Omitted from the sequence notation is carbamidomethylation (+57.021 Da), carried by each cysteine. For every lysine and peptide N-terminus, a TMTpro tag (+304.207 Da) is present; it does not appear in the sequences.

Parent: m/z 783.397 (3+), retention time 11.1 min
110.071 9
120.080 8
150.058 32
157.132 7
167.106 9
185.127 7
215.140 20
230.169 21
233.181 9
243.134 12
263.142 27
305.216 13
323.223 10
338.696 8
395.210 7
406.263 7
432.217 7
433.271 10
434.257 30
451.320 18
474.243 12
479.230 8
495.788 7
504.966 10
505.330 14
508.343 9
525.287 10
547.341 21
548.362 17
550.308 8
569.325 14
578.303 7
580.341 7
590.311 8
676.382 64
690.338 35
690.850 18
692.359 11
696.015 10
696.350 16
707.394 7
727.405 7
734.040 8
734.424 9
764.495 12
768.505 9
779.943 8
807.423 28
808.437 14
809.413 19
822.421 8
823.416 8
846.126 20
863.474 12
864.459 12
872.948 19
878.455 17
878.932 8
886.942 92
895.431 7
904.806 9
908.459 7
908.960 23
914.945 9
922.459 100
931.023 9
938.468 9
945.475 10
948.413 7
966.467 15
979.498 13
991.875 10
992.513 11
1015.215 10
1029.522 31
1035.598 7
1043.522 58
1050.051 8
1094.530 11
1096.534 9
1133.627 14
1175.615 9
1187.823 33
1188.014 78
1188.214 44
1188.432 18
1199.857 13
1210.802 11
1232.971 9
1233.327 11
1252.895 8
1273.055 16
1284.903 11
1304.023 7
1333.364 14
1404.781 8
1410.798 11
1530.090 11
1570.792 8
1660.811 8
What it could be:
- EIEMASEERPPAQALEIM | 99%
Modified residues: only the fixed ones
Elemental formula: C94[13C]7H167N23[15N]2O34S2
Monoisotopic mass: 2347.1724 Da
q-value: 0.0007
Protein match: Microtubule-associated protein 4 (MAP4, P27816)
Residues: 225-242
Observed mass: 2347.169 Da
Order not shown by the fragments: S6-E7, E8-R9, P10-Q13, L15-E16
Fragment ions: 150.058 [y1], 263.142 [y2], 434.257 [b1], 547.341 [b2], 676.382 [b3], 807.423 [b4], 878.455 [b5], 1094.530 [b7], 690.338 [b9^2], 886.942 [b13^2], 922.459 [b14^2], 1043.522 [b16^2], 406.263 [a1], 305.216 [cleaved tag]

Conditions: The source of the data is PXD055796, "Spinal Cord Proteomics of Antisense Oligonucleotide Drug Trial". Material from Homo sapiens was analysed. Recorded for this sample: run type: fraction series; material: spinal cord tissue; extract: high-pH reversed-phase peptide fraction; fraction: 43. Digestion: trypsin. The peptide ions were fragmented by HCD; the mass spectrometer was Orbitrap Astral.